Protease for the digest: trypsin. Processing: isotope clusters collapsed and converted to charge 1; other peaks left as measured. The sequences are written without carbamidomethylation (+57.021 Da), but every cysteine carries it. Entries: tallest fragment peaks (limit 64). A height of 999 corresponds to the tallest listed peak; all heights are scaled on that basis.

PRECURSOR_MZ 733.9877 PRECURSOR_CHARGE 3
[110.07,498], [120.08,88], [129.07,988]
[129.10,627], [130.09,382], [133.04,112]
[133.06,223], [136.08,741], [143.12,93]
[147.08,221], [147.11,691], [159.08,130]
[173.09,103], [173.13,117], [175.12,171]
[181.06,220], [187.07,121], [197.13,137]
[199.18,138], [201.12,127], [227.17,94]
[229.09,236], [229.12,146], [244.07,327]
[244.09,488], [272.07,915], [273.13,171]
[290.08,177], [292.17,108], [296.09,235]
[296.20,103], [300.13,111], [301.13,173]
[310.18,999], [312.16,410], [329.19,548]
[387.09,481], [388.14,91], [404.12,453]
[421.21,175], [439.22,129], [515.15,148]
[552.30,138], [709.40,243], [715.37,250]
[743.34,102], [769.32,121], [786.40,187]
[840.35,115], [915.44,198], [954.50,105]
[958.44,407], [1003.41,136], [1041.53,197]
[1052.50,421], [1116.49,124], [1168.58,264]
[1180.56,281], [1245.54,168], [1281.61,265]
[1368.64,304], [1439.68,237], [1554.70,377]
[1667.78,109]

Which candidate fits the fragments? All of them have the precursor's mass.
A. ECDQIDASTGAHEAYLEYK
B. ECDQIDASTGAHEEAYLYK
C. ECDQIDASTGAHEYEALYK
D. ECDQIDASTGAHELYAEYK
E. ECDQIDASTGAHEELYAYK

A
For the b and y ions, the match counts are 15 for A, 12 for B, 12 for C, 13 for D and 12 for E.

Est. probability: 0.99
Peaks accounted for:
imm. H 110.07
int GA 129.07
y1-H2O 129.10
y1-NH3 130.09
imm. C(cam) 133.04
imm. Y 136.08
y2-NH3 2+ 147.08
y1 147.11
int AS 159.08
int DA 187.07
int ID-CO 201.12
int ID 229.12
int DQ 244.09
b2-H2O 272.07
b2 290.08
y2-H2O 292.17
y2 310.18
b3-H2O 387.09
int CDQ 404.12
y3-H2O 421.21
y3 439.22
b4-H2O 515.15
y4 552.30
y5 715.37
y6 786.40
y7 915.44
y8 1052.50
y10 1180.56
y11 1281.61
y12 1368.64
y13 1439.68
y14 1554.70
y15 1667.78